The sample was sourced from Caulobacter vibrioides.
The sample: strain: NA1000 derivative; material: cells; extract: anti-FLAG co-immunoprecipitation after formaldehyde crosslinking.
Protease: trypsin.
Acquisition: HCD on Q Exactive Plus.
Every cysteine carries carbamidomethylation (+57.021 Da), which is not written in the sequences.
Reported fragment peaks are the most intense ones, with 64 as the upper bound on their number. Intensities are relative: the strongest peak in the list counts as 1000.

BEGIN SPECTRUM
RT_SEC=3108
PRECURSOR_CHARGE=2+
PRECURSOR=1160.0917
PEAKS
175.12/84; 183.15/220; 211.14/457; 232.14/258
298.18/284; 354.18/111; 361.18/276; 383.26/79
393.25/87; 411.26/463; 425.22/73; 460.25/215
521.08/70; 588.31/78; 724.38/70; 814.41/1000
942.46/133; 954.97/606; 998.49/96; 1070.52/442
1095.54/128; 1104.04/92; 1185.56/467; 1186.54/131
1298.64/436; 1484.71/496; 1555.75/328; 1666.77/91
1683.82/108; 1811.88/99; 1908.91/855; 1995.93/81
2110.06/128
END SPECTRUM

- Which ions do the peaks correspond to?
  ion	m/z
y1	175.12
a2	183.15
b2	211.14
y2	232.14
int(PLS)	298.18
int(QQP)	354.18
y3	361.18
a4	383.26
b4-H2O	393.25
b4	411.26
int(PGAQA)	425.22
y4	460.25
y5	588.31
y7	814.41
y8	942.46
y17²⁺	954.97
y18²⁺	998.49
y9	1070.52
y10	1185.56
y11	1298.64
y12	1484.71
y13	1555.75
y14-NH3	1666.77
y14	1683.82
y16	1811.88
y17	1908.91
y18	1995.93

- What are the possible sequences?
  - LPLSPGAQAWLDQQPEQVEGR - almost certain

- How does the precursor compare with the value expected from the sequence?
  Computed m/z 1160.0900, giving +1.4 ppm error.

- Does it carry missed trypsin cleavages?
  It has none.

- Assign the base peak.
  It is y7 at m/z 814.41: the last 7 residues (PEQVEGR), charge 1+.